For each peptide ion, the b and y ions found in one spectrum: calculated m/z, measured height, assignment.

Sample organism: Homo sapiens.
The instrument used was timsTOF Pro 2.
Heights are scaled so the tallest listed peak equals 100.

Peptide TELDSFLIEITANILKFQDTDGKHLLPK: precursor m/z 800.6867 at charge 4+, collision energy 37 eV
244.17 100 y2
546.24 82 b5
693.31 42 b6
806.39 49 b7
820.46 39 y14^2
901.50 68 b16^2
934.03 44 y16^2
969.54 80 y17^2
1008.58 44 y9
1020.07 58 y18^2
1048.52 54 b9
1076.61 80 y19^2
1141.13 56 y20^2
1197.67 44 y21^2
1251.67 44 y11
1254.22 58 y22^2

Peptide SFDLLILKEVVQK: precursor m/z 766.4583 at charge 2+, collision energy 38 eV
275.17 66 y2
350.13 63 b3
374.24 49 y3
463.22 47 b4
576.30 34 b5
602.35 52 y5
689.39 37 b6
730.45 66 y6
802.47 40 b7
843.53 100 y7
930.57 33 b8
956.61 52 y8
1059.61 14 b9
1069.70 37 y9
1158.68 41 b10
1257.75 79 b11
1297.81 27 y11
1385.80 44 b12

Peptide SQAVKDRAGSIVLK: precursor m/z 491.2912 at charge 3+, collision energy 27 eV
216.10 13 b2
260.20 11 y2
287.14 8 b3
359.27 6 y3
386.20 8 b4
393.22 6 b7^2
422.27 6 y8^2
457.25 5 b9^2
479.79 8 y9^2
500.76 7 b10^2
514.30 5 b5
543.84 32 y10^2
557.30 16 b11^2
593.37 24 y11^2
606.84 22 b12^2
616.40 3 y6
628.89 100 y12^2
629.33 7 b6
663.38 6 b13^2
687.44 4 y7
692.92 5 y13^2
785.43 3 b7
843.54 1 y8
958.57 3 y9
1000.52 5 b10
1086.66 3 y10
1113.60 3 b11
1212.67 5 b12

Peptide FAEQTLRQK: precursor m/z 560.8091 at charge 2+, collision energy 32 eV
275.17 83 y2
431.27 44 y3
544.36 79 y4
645.40 58 y5
773.46 100 y6
846.45 24 b7
902.51 24 y7
973.54 32 y8

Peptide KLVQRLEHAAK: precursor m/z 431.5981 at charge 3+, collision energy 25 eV
289.19 24 y3
526.30 46 y9^2
538.32 28 b9^2
573.84 38 b10^2
582.85 100 y10^2
668.37 21 y6
824.47 30 y7
867.54 32 b7
952.53 23 y8
1004.60 8 b8

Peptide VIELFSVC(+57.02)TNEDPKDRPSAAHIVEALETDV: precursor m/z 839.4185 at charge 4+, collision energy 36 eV
213.16 47 b2
233.11 47 y2
334.16 25 y3
342.20 100 b3
455.29 47 b4
463.20 37 y4
576.29 31 y5
602.35 59 b5
647.32 19 y6
776.37 36 y7
788.46 28 b7
804.42 32 y15^2
875.44 32 y8
925.98 5 y17^2
948.49 25 b8
974.51 33 y18^2
1032.02 53 y19^2
1044.51 25 b18^2
1049.53 42 b9
1096.55 41 y20^2
1153.57 31 y21^2
1184.07 32 b21^2
1204.09 39 y22^2
1284.11 8 y23^2
1377.16 31 y25^2
1407.65 4 b12
1451.74 23 y14
1511.25 28 b27^2

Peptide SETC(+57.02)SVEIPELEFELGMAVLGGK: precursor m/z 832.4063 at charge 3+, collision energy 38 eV
261.16 37 y3
318.13 3 b3
374.24 46 y4
423.25 76 y9^2
473.31 55 y5
478.16 16 b4
544.35 68 y6
561.30 59 y11^2
565.19 16 b5
664.26 40 b6
675.39 33 y7
682.37 29 y13^2
732.41 100 y8
793.30 37 b7
795.42 62 y15^2
845.49 56 y9
851.96 31 y16^2
906.39 93 b8
916.48 18 y17^2
974.53 45 y10
1003.44 27 b9
1009.53 31 y19^2
1089.54 14 y20^2
1121.60 33 y11
1132.48 11 b10
1245.57 9 b11
1250.64 22 y12
1363.73 18 y13
1374.61 13 b12
1492.77 31 y14
1521.68 15 b13
1650.72 8 b14

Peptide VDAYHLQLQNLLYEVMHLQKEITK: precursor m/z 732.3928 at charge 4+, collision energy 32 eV
248.16 22 y2
361.24 7 y3
470.75 39 b8^2
534.78 62 b9^2
564.32 19 y9^2
586.26 26 b5
591.80 57 b10^2
613.85 46 y10^2
618.38 18 y5
648.34 36 b11^2
678.37 43 y11^2
699.35 22 b6
746.44 28 y6
759.90 71 y12^2
786.41 23 b13^2
816.44 71 y13^2
827.40 30 b7
850.94 26 b14^2
859.52 11 y7
872.99 28 y14^2
930.01 100 y15^2
940.49 41 b8
994.04 3 y16^2
996.58 8 y8
1068.55 29 b9
1114.61 29 y18^2
1182.59 26 b10
1295.67 19 b11
1355.74 17 y11
1356.73 11 y22^2

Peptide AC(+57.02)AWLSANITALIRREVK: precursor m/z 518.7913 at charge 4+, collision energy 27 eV
232.08 67 b2
303.11 59 b3
457.30 74 y7^2
489.19 53 b4
492.82 95 y8^2
543.34 83 y9^2
599.89 62 y10^2
602.28 73 b5
656.91 89 y11^2
689.31 65 b6
692.43 56 y12^2
735.94 83 y13^2
792.48 100 y14^2
885.52 69 y15^2